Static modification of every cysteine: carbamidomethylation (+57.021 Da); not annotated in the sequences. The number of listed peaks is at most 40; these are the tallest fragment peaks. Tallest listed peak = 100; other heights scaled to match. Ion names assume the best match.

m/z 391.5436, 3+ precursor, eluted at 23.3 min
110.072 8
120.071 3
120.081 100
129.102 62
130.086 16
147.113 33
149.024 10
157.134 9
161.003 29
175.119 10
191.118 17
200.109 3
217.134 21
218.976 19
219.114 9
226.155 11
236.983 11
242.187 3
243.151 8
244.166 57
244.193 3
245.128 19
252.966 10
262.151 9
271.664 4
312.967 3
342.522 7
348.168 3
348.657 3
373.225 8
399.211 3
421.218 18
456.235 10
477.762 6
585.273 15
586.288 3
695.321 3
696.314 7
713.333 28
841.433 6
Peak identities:
120.081 → immonium F
713.333 → y6
245.128 → y2-NH3
421.218 → y7^2
191.118 → a2
585.273 → y5
175.119 → y1
456.235 → y4
219.114 → b2
262.151 → y2
110.072 → immonium H
696.314 → y6-NH3
342.522 → y9^3
477.762 → y8^2
841.433 → y7
695.321 → y6-H2O
348.657 → y6-NH3^2
200.109 → y3^2
348.168 → y6-H2O^2
242.187 → int(LK)
399.211 → y3
Putative IDs:
* FALKQEGHSR: 99%
Calculated mass: 1171.6098 Da | Mass error: -0.7 ppm | Neutral mass: 1171.609 Da

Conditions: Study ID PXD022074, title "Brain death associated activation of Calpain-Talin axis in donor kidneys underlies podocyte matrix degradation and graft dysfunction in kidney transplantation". The sample under study is from Homo sapiens. Experimental condition: run type: fraction series; material: kidney cortex biopsy, pooled; fraction: gel slice 11. Proteolysis: trypsin. Source instrument: Q Exactive HF.